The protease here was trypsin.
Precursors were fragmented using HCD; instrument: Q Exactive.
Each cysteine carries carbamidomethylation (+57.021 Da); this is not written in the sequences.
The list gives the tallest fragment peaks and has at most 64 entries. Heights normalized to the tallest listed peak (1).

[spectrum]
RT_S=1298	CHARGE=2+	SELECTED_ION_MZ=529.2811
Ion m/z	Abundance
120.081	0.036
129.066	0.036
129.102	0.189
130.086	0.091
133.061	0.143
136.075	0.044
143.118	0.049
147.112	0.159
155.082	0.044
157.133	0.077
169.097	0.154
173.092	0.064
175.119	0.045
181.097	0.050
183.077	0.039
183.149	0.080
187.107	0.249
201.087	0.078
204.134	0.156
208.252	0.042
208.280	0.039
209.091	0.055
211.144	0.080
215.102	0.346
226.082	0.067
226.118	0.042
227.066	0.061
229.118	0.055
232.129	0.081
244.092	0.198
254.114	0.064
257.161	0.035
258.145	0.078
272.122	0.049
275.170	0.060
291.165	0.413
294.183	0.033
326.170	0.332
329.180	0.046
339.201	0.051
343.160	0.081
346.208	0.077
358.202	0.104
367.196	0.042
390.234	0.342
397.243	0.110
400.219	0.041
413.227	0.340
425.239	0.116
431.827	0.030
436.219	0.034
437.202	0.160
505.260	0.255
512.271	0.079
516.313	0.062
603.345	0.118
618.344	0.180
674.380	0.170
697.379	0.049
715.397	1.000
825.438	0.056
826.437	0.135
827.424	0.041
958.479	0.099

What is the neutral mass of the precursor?
1056.548 Da. Working: subtract the proton mass 1.00728 from the m/z, then multiply by 2.

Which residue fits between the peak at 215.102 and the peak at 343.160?
The spacing comes out at 128.058. That corresponds to glutamine (Q), residue mass 128.059.

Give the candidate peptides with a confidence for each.
VDQPLDVSGK - secure, 99%

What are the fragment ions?
147.112 [y1+ +K], 204.134 [y2+ +G], 291.165 [y3+ +S], 390.234 [y4+ +V], 505.260 [y5+ +D], 618.344 [y6+ +L], 715.397 [y7+ +P], 358.202 [y7++], 958.479 [y9+ +DQ], 215.102 [b2+ +VD], 343.160 [b3+ +Q], 129.102 [y1-H2O+], 130.086 [y1-NH3+], 697.379 [y7-H2O+], 825.438 [y8-H2O+], 413.227 [y8-H2O++], 187.107 [a2+], 183.149 [internal-PL-CO], 211.144 [internal-PL], 226.118 [internal-QP], 229.118 [internal-LD], 244.092 [internal-DQ], 326.170 [internal-PLD], 339.201 [internal-QPL], 425.239 [internal-PLDV], 512.271 [internal-PLDVS]

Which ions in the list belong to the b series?
b2 and b3.

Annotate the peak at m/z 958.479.
m/z 958.479: y9+, the last 9 residues (DQPLDVSGK), charge 1+.

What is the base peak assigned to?
The ion y7+ gives the peak at m/z 715.397; it corresponds to the last 7 residues (PLDVSGK), charge 1+.